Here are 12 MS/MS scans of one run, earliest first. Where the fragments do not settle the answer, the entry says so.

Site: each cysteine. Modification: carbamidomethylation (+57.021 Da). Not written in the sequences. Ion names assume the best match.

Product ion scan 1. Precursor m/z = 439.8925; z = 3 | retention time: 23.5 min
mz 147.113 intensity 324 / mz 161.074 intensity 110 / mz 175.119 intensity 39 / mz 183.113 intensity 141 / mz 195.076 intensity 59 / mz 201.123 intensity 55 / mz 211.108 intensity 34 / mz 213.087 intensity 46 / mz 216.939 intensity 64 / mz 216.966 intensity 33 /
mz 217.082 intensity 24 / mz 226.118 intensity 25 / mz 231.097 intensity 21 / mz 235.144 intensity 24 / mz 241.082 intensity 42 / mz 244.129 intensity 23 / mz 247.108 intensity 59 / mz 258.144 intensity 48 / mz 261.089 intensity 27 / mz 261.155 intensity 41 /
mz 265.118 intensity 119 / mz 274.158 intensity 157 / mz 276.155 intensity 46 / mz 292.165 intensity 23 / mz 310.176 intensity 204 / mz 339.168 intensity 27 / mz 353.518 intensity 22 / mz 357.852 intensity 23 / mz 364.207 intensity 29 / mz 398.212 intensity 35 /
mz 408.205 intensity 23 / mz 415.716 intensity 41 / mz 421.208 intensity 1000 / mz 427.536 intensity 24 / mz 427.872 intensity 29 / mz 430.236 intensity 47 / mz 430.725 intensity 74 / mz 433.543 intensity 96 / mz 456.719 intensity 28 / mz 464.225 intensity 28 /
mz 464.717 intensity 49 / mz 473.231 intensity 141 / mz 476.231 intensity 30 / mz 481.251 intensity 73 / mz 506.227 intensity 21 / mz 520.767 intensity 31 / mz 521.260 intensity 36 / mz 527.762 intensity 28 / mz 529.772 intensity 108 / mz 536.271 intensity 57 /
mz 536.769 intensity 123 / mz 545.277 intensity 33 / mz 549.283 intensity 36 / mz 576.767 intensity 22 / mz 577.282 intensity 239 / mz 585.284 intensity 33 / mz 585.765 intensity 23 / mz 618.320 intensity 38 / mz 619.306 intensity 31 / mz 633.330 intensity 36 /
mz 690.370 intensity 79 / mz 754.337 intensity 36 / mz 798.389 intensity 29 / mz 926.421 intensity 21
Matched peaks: y1 at 147.113, y2 at 276.155, y7^2 at 430.725, y8^2 at 481.251, y9^2 at 545.277, y2-18 at 258.144, y6-18^2 at 364.207, y9-18^2 at 536.271, y9-17^2 at 536.769, b2-18 at 211.108, b3-18 at 339.168, b10-18^2 at 577.282, a2 at 201.123
Assignment: EVQTN[+0.9840]ELRAEK 0.90

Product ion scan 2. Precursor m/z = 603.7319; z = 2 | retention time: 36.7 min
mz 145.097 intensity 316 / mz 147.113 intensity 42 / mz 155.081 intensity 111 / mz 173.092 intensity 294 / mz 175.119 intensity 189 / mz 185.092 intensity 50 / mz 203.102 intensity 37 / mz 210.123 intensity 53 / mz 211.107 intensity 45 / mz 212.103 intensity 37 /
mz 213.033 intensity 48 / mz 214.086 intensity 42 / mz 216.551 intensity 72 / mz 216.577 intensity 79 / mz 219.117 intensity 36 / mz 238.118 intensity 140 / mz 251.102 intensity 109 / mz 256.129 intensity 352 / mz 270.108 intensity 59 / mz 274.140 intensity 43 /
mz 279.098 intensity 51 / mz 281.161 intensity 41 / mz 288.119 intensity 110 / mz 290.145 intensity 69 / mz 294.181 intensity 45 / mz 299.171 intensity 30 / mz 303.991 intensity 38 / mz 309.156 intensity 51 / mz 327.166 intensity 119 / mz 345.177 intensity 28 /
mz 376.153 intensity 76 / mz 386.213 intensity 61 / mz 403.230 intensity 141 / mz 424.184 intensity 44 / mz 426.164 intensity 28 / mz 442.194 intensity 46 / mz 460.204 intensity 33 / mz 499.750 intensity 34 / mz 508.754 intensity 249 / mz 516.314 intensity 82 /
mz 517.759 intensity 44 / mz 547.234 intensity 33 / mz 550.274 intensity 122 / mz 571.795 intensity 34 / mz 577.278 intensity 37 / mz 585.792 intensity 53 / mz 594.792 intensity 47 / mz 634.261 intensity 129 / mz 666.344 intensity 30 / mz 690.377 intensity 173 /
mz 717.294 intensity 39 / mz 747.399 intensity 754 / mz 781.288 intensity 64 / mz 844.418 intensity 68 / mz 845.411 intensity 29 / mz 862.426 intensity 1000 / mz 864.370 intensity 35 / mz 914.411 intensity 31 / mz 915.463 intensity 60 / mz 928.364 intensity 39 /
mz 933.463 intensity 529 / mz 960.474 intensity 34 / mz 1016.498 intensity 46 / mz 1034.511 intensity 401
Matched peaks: y1 at 175.119, y2 at 290.145, y4 at 547.234, y5 at 634.261, y6 at 781.288, y7 at 928.364, b2 at 279.098, b3 at 426.164, y6-64 at 717.294, y7-64 at 864.370, a2 at 251.102
Assignment: DYFM[+15.9949]SCPN[+0.9840]R 0.80

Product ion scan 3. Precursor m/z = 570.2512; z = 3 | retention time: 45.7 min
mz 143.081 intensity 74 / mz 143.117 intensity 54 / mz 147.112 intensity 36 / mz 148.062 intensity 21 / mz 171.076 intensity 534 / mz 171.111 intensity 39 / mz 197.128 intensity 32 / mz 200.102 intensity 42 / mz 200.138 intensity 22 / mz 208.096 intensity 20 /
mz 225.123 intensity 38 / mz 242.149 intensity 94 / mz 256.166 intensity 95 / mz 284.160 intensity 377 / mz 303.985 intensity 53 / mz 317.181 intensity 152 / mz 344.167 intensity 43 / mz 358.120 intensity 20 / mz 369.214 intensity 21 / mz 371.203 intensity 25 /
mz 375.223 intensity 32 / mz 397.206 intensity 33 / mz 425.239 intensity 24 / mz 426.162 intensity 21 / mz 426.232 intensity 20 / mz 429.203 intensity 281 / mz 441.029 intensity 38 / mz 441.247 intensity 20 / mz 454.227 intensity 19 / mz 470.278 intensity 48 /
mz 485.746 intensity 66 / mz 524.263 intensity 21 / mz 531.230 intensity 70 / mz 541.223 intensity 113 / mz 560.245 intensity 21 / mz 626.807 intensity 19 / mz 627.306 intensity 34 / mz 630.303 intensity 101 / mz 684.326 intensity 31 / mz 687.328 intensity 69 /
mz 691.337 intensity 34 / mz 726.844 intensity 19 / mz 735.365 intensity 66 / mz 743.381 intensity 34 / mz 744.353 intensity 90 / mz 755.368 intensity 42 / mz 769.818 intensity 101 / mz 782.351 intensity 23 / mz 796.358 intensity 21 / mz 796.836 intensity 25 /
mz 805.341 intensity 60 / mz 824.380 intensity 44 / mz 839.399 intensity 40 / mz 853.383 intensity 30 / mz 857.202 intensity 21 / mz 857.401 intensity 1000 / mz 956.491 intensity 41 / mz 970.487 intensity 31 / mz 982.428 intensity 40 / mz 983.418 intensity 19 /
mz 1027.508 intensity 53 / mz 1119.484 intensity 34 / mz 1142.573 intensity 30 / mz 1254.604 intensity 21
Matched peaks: y3 at 524.263, y5 at 782.351, y6 at 853.383, y7 at 982.428, y8 at 1119.484, y8^2 at 560.245, y12^2 at 769.818, y13^2 at 805.341, b2 at 171.111, y13-17^2 at 796.836, a2 at 143.117
Assignment: VASSNMHEAEEWYR 0.90

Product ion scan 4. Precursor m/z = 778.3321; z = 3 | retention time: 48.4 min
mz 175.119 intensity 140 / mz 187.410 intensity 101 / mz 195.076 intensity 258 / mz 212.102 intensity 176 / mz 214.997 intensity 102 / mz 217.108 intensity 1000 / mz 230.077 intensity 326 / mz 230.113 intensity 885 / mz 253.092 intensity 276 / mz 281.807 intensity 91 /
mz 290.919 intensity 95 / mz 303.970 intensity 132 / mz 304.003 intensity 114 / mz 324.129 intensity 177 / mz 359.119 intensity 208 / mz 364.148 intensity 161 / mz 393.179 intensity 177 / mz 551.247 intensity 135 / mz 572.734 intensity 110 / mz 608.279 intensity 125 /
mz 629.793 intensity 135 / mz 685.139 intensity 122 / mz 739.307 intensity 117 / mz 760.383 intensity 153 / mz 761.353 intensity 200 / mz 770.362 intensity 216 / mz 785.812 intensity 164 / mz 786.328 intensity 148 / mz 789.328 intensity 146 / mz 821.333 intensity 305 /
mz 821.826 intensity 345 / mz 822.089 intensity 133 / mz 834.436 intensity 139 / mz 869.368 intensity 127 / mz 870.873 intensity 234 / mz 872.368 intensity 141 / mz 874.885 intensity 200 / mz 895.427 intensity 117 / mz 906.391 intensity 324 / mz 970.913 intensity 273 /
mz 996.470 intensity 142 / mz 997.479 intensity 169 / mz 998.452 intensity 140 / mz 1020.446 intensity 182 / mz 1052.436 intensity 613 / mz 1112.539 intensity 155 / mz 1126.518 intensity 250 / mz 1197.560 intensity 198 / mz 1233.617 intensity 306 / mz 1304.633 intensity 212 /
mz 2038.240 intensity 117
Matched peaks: y1 at 175.119, y6 at 869.368, y12^2 at 785.812, y13^2 at 821.333, y14^2 at 870.873, y15^2 at 906.391, y16^2 at 970.913, y17^2 at 1052.436, b2 at 230.113, b3 at 393.179, y17-64^2 at 1020.446, b2-18 at 212.102, internal-YEA at 364.148
Assignment: TQYEAVASSNM[+15.9949]HEAEEW[+15.9949]YR 0.35

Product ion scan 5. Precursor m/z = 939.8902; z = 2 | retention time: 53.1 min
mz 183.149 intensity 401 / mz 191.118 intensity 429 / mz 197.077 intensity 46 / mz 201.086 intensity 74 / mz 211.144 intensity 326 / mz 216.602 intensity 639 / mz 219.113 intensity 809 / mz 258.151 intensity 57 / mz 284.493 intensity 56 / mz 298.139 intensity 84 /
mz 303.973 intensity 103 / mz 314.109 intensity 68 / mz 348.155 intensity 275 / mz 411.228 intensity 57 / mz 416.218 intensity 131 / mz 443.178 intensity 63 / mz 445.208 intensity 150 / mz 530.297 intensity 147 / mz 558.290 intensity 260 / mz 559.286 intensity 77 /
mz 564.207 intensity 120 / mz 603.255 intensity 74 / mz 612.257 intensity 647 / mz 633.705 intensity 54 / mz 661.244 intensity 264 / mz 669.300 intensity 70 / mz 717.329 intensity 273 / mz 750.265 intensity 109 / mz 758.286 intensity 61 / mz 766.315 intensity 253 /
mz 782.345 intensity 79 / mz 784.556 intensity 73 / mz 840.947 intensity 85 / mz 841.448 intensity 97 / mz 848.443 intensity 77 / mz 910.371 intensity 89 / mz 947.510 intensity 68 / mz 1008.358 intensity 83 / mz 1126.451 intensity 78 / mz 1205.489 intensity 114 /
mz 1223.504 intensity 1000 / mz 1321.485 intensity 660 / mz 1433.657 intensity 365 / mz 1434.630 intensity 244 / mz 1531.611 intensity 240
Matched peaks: y2 at 314.109, y4 at 564.207, y6 at 750.265, y8 at 1008.358, y11 at 1321.485, y11^2 at 661.244, y13 at 1531.611, y13^2 at 766.315, b2 at 219.113, b3 at 348.155, b4 at 445.208, b5 at 558.290, y8-98 at 910.371, y10-98 at 1126.451, y11-98 at 1223.504, y11-98^2 at 612.257, y13-98 at 1433.657, y13-98^2 at 717.329, a2 at 191.118, a5 at 530.297, internal-PL-28 at 183.149, internal-AE at 201.086, internal-PL at 211.144, internal-AEP at 298.139, internal-PSEE at 443.178
Assignment: FAEPLPSEEEGESYS[+79.9663]K 0.90; or FAEPLPSEEEGES[+79.9663]YSK 0.10
Same sequence; the site is what is uncertain.

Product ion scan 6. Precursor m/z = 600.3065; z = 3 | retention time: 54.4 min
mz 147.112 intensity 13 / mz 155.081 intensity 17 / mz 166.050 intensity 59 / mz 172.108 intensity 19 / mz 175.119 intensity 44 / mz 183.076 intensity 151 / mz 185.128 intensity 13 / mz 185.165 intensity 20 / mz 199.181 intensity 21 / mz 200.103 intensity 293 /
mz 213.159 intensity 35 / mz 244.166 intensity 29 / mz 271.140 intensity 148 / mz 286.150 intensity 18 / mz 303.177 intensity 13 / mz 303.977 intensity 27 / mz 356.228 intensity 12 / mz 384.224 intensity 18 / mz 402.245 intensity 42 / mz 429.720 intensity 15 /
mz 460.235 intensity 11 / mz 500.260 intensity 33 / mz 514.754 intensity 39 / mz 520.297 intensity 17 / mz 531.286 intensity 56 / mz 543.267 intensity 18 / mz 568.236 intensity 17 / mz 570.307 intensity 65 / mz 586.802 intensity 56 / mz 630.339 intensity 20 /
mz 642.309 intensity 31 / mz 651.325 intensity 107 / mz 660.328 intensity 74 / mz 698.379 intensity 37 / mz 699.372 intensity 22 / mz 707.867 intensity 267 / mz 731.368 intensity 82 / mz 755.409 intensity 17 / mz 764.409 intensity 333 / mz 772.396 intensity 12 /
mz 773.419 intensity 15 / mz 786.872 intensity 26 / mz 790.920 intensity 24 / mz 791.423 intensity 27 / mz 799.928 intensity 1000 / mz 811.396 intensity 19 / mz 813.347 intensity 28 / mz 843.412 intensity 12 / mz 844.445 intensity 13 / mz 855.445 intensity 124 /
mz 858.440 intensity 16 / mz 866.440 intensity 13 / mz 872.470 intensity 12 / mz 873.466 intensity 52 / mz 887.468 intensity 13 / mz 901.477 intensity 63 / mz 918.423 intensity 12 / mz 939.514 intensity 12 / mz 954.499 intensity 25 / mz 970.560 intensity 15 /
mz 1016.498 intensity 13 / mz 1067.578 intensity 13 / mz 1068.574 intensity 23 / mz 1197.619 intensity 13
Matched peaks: y1 at 147.112, y2 at 244.166, y7 at 855.445, b3 at 200.103, b9 at 755.409, a3 at 172.108
Assignment: AGAQASVGIGMMFFVSPK as its M+1 isotope 0.55

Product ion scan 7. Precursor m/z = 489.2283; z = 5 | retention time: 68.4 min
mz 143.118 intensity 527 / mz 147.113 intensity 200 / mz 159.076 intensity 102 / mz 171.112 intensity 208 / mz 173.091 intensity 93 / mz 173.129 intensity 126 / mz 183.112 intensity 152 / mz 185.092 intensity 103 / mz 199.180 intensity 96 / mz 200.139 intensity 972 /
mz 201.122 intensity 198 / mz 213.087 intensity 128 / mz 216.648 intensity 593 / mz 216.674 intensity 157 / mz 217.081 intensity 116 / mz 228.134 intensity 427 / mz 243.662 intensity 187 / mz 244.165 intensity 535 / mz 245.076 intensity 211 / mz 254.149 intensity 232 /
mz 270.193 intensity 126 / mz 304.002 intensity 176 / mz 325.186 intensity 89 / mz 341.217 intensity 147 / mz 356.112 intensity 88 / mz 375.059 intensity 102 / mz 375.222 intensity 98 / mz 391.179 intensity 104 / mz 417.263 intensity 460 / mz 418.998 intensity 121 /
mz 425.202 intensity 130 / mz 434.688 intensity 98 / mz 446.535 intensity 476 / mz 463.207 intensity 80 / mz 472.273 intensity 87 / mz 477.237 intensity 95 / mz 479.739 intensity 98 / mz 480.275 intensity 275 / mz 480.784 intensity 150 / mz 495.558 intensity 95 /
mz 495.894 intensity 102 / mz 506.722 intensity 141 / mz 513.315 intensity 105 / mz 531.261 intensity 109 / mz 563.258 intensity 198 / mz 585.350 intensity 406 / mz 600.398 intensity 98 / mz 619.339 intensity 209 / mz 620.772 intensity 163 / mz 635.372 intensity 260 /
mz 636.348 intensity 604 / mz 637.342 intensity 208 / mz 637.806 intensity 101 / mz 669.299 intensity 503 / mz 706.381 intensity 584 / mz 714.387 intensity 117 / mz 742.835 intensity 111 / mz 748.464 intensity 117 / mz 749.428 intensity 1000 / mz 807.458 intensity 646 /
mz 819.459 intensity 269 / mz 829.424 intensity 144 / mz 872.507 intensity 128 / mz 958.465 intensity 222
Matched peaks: y1 at 147.113, y7^2 at 434.688, y8^2 at 463.207, y9^2 at 506.722, y10^2 at 563.258, y11^2 at 620.772, y12^2 at 669.299, y12^3 at 446.535, y13^2 at 742.835, y13^3 at 495.558, b2 at 270.193, b3 at 417.263, b5 at 585.350, b6 at 714.387, b7 at 829.424, b8 at 958.465, b8^2 at 479.739, y2-18 at 200.139, y2-17 at 201.122, y10-64^2 at 531.261, y13^3 M+1 at 495.894
Assignment: LRFPAEDEFPDLSGHN[+0.9840]NHM[+15.9949]AK 0.50; or LRFPAEDEFPDLSGHNN[+0.9840]HM[+15.9949]AK 0.40
Same sequence; the site is what is uncertain.

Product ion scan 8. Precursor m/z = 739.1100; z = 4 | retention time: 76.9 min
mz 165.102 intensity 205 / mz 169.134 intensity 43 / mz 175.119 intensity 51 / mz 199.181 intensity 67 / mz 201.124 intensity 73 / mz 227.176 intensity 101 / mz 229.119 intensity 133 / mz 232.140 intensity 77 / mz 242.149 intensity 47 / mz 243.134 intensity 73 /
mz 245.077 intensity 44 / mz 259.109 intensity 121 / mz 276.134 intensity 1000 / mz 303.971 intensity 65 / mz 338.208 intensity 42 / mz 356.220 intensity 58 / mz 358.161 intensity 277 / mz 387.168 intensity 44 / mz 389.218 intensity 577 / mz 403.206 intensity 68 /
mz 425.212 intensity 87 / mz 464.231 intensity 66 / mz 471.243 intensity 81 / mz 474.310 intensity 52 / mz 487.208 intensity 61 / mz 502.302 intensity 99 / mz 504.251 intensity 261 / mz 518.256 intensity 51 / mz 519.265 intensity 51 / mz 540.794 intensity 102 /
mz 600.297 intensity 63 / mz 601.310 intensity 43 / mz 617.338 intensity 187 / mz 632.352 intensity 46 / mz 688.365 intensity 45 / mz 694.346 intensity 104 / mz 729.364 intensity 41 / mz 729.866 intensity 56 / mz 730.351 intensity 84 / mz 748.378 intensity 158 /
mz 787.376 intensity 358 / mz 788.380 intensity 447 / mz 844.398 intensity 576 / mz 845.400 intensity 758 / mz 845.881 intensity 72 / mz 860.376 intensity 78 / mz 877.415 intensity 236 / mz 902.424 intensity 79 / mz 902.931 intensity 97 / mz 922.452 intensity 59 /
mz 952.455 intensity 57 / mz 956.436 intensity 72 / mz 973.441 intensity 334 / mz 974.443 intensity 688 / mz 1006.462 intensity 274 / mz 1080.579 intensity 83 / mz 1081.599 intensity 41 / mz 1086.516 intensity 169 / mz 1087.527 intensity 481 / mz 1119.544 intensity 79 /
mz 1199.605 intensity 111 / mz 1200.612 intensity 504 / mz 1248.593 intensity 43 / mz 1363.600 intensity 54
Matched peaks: none
Assignment: not identified

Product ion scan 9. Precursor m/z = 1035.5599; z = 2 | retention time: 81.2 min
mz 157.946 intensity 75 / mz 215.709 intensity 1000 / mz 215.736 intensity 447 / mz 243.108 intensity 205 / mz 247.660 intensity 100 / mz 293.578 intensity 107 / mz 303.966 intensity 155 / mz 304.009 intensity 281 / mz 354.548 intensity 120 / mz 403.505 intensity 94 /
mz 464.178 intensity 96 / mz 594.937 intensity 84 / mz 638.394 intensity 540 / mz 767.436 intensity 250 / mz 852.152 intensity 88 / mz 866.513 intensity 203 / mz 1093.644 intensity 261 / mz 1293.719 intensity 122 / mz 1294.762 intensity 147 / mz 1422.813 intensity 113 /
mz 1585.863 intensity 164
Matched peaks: y6 at 638.394, y7 at 767.436, y8 at 866.513, y10 at 1093.644, y13 at 1422.813, y14 at 1585.863, b3 at 243.108
Assignment: GNALQYETVQVVEPGPVLR as its M+1 isotope 0.90

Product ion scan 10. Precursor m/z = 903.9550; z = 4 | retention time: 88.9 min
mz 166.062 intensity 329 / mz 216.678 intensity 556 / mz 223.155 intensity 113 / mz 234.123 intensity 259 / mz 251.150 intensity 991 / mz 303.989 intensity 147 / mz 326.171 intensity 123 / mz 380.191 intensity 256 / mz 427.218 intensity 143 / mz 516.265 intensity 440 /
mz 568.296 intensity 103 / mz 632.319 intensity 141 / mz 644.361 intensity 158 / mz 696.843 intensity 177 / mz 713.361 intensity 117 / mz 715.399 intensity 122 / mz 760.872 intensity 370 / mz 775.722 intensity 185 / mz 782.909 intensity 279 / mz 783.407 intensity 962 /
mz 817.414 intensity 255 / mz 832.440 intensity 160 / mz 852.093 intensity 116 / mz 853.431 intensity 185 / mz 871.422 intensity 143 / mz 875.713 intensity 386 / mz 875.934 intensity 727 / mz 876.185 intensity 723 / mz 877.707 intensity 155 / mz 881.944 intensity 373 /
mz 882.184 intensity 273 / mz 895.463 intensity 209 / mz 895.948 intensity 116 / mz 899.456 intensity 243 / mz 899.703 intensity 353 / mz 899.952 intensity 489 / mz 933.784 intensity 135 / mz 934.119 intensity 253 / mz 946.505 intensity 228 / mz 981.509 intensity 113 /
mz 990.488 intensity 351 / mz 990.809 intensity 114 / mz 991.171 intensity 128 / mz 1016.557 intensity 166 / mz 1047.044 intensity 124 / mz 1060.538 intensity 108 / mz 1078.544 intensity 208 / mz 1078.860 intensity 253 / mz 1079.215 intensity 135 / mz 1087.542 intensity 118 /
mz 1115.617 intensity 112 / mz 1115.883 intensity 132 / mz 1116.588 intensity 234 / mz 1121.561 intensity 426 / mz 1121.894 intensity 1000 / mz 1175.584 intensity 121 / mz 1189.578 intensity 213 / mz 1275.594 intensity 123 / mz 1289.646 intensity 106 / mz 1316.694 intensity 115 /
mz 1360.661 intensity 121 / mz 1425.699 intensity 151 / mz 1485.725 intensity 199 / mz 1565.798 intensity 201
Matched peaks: y5 at 516.265, y6 at 644.361, y7 at 715.399, y10 at 1060.538, y11 at 1189.578, y13 at 1425.699, y13^2 at 713.361, y18^2 at 990.488, y19^2 at 1047.044, y21^2 at 1175.584, y24^2 at 1360.661, y28^3 at 1078.544, y29^3 at 1121.561, b2 at 251.150, b3 at 380.191, b9^2 at 568.296, b10^2 at 632.319, b11^2 at 696.843, b12^2 at 760.872, b13^2 at 817.414, b19^3 at 775.722, b23^3 at 933.784, y16-18^2 at 881.944, y18-18^2 at 981.509, a2 at 223.155, prec-18^4 at 899.456, prec-17^4 at 899.703, internal-PDL at 326.171, internal-PDLT at 427.218, prec-17^4 M+1 at 899.952, b23^3 M+1 at 934.119, y29^3 M+1 at 1121.894
Assignment: IHEEEVRELQEQLAQQQVHVEMDVAKPDLTA 0.99

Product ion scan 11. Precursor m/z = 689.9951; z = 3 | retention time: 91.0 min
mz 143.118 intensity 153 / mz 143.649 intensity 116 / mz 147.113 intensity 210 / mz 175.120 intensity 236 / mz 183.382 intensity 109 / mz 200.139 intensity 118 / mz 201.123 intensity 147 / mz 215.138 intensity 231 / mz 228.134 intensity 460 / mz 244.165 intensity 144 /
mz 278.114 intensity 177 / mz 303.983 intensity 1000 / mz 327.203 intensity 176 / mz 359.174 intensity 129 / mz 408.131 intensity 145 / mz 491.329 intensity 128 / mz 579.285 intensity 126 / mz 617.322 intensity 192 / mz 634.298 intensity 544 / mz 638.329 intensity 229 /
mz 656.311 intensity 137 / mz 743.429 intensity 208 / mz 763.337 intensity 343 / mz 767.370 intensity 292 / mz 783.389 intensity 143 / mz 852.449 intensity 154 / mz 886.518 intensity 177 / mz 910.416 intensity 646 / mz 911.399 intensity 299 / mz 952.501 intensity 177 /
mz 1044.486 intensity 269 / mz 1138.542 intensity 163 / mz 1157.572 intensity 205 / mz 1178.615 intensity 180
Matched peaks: y1 at 175.120, y5 at 634.298, y6 at 763.337, y7 at 910.416, b6 at 638.329, b7 at 767.370, b9 at 1044.486, b10 at 1157.572, b10^2 at 579.285, internal-LNV at 327.203
Assignment: SHSLNVEYNIFEGLECR as its M+1 isotope 0.90

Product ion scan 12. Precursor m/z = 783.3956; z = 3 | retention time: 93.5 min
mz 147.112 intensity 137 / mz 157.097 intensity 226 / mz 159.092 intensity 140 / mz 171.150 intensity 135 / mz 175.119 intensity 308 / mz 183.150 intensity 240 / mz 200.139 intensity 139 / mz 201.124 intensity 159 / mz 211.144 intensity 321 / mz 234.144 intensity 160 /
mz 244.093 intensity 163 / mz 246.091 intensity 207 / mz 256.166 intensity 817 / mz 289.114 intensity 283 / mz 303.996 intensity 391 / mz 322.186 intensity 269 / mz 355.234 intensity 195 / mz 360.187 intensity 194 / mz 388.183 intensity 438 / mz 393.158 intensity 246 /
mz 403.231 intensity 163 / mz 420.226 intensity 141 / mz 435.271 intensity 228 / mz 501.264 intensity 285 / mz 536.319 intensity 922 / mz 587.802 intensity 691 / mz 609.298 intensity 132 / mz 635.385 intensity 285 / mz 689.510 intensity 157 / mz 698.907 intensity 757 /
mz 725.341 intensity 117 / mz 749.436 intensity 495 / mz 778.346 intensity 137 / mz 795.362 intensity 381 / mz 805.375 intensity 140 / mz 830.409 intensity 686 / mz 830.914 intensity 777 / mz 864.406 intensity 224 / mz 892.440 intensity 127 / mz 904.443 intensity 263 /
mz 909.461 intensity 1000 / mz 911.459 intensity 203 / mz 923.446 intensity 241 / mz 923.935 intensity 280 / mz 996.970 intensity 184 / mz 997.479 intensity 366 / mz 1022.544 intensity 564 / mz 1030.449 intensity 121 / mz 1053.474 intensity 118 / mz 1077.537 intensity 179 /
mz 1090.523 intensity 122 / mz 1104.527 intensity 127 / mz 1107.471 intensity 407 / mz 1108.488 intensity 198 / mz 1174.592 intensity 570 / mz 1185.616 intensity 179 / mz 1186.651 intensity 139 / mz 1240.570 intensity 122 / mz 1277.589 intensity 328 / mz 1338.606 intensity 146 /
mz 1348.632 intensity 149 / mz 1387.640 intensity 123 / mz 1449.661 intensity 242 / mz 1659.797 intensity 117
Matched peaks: y1 at 147.112, y2 at 234.144, y3 at 420.226, y7 at 864.406, y10 at 1107.471, y12 at 1277.589, y13 at 1348.632, y14 at 1449.661, y14^2 at 725.341, y16 at 1659.797, y16^2 at 830.409, y18^2 at 923.446, y19^2 at 996.970, b2 at 157.097, b3 at 256.166, b4 at 355.234, internal-GAD at 244.093, internal-VVFG at 403.231, immonium W at 159.092, y16^2 M+1 at 830.914, y19^2 M+1 at 997.479
Assignment: GVVVFGEPITAGLGADGSHYWSK as its M+1 isotope 0.99

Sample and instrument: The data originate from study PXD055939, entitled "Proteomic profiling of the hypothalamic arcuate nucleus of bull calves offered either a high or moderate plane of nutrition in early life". The biological source of the sample is Bos taurus. Protein digestion was performed with trypsin. Precursors were fragmented using HCD; instrument: Q Exactive HF.